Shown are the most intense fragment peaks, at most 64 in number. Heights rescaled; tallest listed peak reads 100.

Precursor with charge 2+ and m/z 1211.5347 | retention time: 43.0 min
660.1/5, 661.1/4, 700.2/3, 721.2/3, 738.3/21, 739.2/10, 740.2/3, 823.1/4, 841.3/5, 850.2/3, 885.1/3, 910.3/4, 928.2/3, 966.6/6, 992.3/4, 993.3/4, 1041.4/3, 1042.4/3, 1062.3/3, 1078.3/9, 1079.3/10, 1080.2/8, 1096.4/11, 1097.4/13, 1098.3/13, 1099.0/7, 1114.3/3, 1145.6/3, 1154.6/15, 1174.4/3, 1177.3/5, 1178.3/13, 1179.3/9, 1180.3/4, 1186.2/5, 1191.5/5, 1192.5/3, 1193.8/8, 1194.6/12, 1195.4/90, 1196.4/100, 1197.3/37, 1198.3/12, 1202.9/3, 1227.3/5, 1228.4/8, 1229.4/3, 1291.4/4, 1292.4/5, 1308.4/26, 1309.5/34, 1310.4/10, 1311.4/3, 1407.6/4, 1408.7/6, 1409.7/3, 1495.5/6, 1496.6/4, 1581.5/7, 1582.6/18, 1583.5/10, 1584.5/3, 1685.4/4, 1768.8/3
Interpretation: DLCGCYSVSSVLPGCAEPWNHGK
Posterior probability: 0.90
Also possible: none
Mods: none; Chemical formula: C104H156N28O33S3; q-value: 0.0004; Protein match: Immunoglobulin heavy constant alpha 1 (IGHA1, P01876); Protein positions: 178-200; Protein's organism: Homo sapiens; Residues the ladder does not order: D1-L2, C3-V8, C15-E17, P18-K23
Peak identities: y6 at 738.3, y9 at 1041.4, y10 at 1098.3, y11 at 1195.4, y12 at 1308.4, y13 at 1407.6, y15 at 1581.5, y21^2+ at 1097.4, b8 at 841.3, b9 at 928.2, b11 at 1114.3, b12 at 1227.3, y6-NH3 at 721.2, y7-NH3 at 850.2, y11-H2O at 1177.3, y11-NH3 at 1178.3, y12-NH3 at 1291.4, b8-H2O at 823.1, b9-H2O at 910.3, b11-H2O at 1096.4, y6 iso1 at 739.2, y11-NH3 iso1 at 1179.3

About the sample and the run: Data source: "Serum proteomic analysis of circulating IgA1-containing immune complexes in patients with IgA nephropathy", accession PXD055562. The biological material was derived from Homo sapiens. Digestion protease: trypsin. Instrument = LTQ Orbitrap Velos. Fragment tolerance: 0.5 m/z.